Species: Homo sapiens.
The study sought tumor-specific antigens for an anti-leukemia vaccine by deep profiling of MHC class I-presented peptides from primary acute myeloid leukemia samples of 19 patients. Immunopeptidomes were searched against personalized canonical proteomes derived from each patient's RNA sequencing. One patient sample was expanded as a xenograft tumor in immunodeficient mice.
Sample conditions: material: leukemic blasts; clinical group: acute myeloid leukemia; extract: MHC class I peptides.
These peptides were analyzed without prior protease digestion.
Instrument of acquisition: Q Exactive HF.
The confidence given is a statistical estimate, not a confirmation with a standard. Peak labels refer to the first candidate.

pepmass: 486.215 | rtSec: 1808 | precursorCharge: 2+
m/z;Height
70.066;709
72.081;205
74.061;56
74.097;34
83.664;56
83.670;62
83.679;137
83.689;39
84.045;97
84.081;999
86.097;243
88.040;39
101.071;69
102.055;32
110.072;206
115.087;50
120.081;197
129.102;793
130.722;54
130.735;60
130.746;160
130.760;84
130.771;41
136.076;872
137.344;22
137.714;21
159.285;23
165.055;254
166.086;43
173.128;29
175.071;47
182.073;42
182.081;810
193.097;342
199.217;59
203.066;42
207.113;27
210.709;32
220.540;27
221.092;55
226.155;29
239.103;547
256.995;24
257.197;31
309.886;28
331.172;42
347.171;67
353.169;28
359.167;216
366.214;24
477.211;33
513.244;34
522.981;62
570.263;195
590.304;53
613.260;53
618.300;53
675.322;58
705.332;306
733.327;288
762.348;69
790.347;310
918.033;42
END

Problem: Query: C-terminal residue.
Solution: Y, that is, tyrosine.

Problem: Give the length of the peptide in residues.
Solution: The peptide is 9 residues long.

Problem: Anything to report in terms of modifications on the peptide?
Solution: No.

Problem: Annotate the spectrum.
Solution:
mz,ion
136.076,Y immonium
182.081,y1+
70.066,P immonium
239.103,y2+
790.347,b8+
705.332,a7+
733.327,b7+
359.167,b3+
570.263,b6+
762.348,a8+
221.092,y2-H2O+
613.260,y6+
175.071,a2+
203.066,b2+
331.172,a3+
88.040,a1+
513.244,b5+
477.211,parent-H2O++

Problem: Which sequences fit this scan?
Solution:
  DSRPGGYGY (confidence 99%)